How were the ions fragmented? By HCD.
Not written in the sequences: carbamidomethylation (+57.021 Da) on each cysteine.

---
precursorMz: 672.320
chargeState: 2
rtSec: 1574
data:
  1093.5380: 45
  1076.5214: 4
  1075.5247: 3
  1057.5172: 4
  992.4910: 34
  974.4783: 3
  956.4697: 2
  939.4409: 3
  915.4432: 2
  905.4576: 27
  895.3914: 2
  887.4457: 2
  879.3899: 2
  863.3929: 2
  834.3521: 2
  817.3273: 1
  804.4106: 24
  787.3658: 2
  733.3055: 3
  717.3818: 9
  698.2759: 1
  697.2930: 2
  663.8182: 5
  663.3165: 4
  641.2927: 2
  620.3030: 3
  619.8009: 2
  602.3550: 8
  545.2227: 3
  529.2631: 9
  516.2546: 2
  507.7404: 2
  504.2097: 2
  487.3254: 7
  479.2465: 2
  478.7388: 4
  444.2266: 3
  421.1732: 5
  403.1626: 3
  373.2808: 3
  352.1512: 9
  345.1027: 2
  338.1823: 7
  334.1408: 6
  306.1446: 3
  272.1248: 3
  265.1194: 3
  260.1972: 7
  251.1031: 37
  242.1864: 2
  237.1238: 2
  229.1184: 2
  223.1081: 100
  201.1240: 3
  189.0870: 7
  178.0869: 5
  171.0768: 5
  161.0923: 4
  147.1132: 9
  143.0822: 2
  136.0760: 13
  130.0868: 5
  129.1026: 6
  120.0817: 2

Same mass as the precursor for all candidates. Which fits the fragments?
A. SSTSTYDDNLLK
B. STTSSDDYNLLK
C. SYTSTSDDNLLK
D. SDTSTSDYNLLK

C, which is SYTSTSDDNLLK. Totals of matched b and y ions: 6 for A, 5 for B, 12 for C and 4 for D.

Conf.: high
Peak annotations: a2 223.1081, y10 1093.5380, b2 251.1031, y9 992.4910, y8 905.4576, y7 804.4106, imm. Y 136.0760, y6 717.3818, b3 352.1512, y1 147.1132, y5 602.3550, int(TS) 189.0870, y2 260.1972, y4 487.3254, b3-H2O 334.1408, y1-H2O 129.1026, int(TS-H2O) 171.0768, b4-H2O 421.1732, precursor-H2O^2 iso1 663.8182, y1-NH3 130.0868, int(TS-CO) 161.0923, precursor-H2O^2 663.3165, y10-NH3 1076.5214, y10-H2O 1075.5247, y8-H2O^2 444.2266, int(YT) 265.1194, y9-H2O 974.4783, y3 373.2808, y11-H2O^2 iso1 620.3030, int(YT-CO) 237.1238, y8-H2O 887.4457, y11-H2O^2 619.8009, y2-H2O 242.1864, int(DDN) 345.1027